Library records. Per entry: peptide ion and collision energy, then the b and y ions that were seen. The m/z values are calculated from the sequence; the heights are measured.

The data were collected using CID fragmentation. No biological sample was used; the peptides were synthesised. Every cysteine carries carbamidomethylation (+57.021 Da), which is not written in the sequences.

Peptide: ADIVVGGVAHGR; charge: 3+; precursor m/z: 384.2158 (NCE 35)
  185.103 = 1 y3(2+)
  187.071 = 13 b2
  298.667 = 4 y6(2+)
  300.155 = 16 b3
  327.178 = 32 y7(2+)
  369.199 = 1 y3
  376.712 = 74 y8(2+)
  399.224 = 10 b4
  426.246 = 100 y9(2+)
  482.788 = 98 y10(2+)
  498.292 = 8 b5
  540.301 = 9 y11(2+)
  555.314 = 1 b6

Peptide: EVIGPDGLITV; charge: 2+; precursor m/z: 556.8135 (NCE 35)
  219.134 = 61 y2
  229.118 = 9 b2
  332.218 = 15 y3
  342.202 = 11 b3
  399.224 = 5 b4
  445.302 = 2 y4
  496.277 = 4 b5
  502.324 = 6 y5
  611.304 = 2 b6
  668.325 = 2 b7
  714.403 = 2 y7
  771.425 = 39 y8
  781.409 = 21 b8
  884.509 = 4 y9
  894.493 = 100 b9
  995.541 = 20 b10

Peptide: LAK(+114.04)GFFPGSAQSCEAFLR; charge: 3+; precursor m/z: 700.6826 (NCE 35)
  242.648 = 2 b4(2+)
  288.203 = 15 y2
  389.716 = 3 b6(2+)
  398.195 = 5 y6(2+)
  427.266 = 16 b3
  435.271 = 36 y3
  438.242 = 3 b7(2+)
  441.711 = 30 y7(2+)
  466.753 = 4 b8(2+)
  484.288 = 5 b4
  506.309 = 45 y4
  510.269 = 8 b9(2+)
  541.258 = 13 y9(2+)
  545.788 = 14 b10(2+)
  584.774 = 11 y10(2+)
  609.817 = 34 b11(2+)
  613.285 = 5 y11(2+)
  631.356 = 34 b5
  635.351 = 31 y5
  653.333 = 56 b12(2+)
  661.812 = 93 y12(2+)
  733.348 = 4 b13(2+)
  735.346 = 42 y13(2+)
  778.425 = 100 b6
  795.382 = 41 y6
  797.870 = 9 b14(2+)
  808.880 = 3 y14(2+)
  833.388 = 16 b15(2+)
  837.391 = 19 y15(2+)
  875.477 = 2 b7
  882.414 = 68 y7
  906.922 = 17 b16(2+)
  932.499 = 8 b8
  958.460 = 14 y16(2+)
  963.464 = 22 b17(2+)
  993.978 = 10 y17(2+)
  1010.472 = 30 y8
  1019.531 = 10 b9
  1081.510 = 6 y9
  1090.568 = 11 b10
  1168.542 = 1 y10
  1218.627 = 3 b11
  1225.563 = 3 y11

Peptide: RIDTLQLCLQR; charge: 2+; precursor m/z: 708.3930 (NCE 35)
  270.192 = 4 b2
  385.219 = 54 b3
  416.262 = 2 y3
  420.751 = 4 b7(2+)
  486.267 = 5 b4
  557.308 = 1 b9(2+)
  576.292 = 4 y4
  599.351 = 5 b5
  689.376 = 7 y5
  727.410 = 16 b6
  817.435 = 7 y6
  840.494 = 15 b7
  930.519 = 11 y7
  1000.524 = 12 b8
  1031.567 = 100 y8
  1113.609 = 10 b9
  1146.594 = 13 y9
  1241.667 = 24 b10
  1259.678 = 13 y10

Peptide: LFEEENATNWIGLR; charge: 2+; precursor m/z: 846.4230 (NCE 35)
  261.160 = 3 b2
  288.203 = 6 y2
  345.224 = 76 y3
  390.202 = 5 b3
  458.309 = 46 y4
  519.245 = 7 b4
  587.304 = 2 y10(2+)
  644.388 = 61 y5
  648.288 = 14 b5
  651.826 = 2 y11(2+)
  716.347 = 15 y12(2+)
  758.431 = 57 y6
  762.330 = 14 b6
  789.881 = 12 y13(2+)
  833.368 = 27 b7
  859.478 = 100 y7
  930.516 = 47 y8
  934.415 = 14 b8
  1044.558 = 65 y9
  1048.458 = 19 b9
  1173.601 = 34 y10
  1234.537 = 32 b10
  1302.644 = 30 y11
  1347.622 = 70 b11
  1404.643 = 10 b12
  1431.686 = 15 y12
  1517.727 = 26 b13